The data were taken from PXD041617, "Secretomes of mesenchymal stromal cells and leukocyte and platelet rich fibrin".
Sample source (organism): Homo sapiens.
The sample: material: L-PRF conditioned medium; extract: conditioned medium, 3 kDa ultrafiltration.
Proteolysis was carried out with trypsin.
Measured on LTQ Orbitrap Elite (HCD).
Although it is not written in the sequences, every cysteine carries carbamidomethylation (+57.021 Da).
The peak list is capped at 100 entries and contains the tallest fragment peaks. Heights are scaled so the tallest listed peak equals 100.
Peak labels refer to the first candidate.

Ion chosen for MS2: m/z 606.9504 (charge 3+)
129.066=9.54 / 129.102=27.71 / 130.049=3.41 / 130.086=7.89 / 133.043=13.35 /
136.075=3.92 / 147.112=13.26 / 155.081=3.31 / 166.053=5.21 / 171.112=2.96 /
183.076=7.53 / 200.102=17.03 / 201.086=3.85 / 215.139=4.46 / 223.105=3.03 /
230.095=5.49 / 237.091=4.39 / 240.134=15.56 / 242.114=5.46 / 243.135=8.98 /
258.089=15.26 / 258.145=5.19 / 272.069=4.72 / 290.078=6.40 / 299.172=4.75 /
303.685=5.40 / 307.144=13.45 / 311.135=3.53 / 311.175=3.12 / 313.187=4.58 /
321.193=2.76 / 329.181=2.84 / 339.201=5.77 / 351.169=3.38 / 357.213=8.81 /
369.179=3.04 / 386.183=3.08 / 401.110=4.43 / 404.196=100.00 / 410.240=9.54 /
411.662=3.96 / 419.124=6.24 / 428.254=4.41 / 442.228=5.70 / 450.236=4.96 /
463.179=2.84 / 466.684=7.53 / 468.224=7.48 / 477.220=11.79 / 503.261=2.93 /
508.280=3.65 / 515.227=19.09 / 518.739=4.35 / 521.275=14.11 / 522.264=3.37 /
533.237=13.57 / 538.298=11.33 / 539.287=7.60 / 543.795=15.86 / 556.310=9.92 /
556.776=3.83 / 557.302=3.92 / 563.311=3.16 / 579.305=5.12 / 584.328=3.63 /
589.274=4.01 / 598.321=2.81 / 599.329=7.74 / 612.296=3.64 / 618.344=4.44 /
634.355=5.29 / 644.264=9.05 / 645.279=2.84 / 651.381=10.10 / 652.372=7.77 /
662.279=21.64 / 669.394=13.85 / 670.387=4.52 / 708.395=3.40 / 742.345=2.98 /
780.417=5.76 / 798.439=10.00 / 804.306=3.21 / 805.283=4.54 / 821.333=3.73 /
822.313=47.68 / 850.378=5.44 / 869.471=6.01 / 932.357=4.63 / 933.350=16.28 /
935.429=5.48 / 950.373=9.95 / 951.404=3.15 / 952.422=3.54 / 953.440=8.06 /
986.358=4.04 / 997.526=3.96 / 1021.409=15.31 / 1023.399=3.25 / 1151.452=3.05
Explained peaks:
- y1, 147.112
- y2, 307.144
- y3, 404.196
- y4, 533.237
- y5, 662.279
- y6, 822.313
- y6^2, 411.662
- y7, 950.373
- y8, 1021.409
- b2, 258.145
- b3, 357.213
- b4, 428.254
- b5, 556.310
- b6, 669.394
- b7, 798.439
- b8, 869.471
- b9, 997.526
- y1-H2O, 129.102
- y1-NH3, 130.086
- y3-H2O, 386.183
- y4-H2O, 515.227
- y5-H2O, 644.264
- y6-H2O, 804.306
- y6-NH3, 805.283
- y7-H2O, 932.357
- y7-NH3, 933.350
- y7-H2O^2, 466.684
- b2-H2O, 240.134
- b3-H2O, 339.201
- b4-H2O, 410.240
- b5-H2O, 538.298
- b5-NH3, 539.287
- b6-H2O, 651.381
- b6-NH3, 652.372
- b7-H2O, 780.417
- internal-VA, 171.112
- internal-EA-H2O, 183.076
- internal-AQ, 200.102
- internal-EA, 201.086
- internal-LE-CO, 215.139
- internal-PC-CO, 230.095
- internal-LE, 243.135
- internal-PC, 258.089
- internal-CQ[Deamidated], 290.078
- internal-VAQ, 299.172
- internal-AQL, 313.187
- internal-CQ[Deamidated]E-H2O, 401.110
- internal-CQ[Deamidated]E, 419.124
- internal-AQLE, 442.228
- imm. C(cam), 133.043
Top candidate: EKVAQLEAQCQ[Deamidated]EPCK
Est. probability: 99%
Modifications: deamidation on Q11
Precursor mass error: +0.3 ppm
Matched intensity: 71%
Bonds covered: 13 of 14
Organism: Homo sapiens
Neutral mass: 1817.829 Da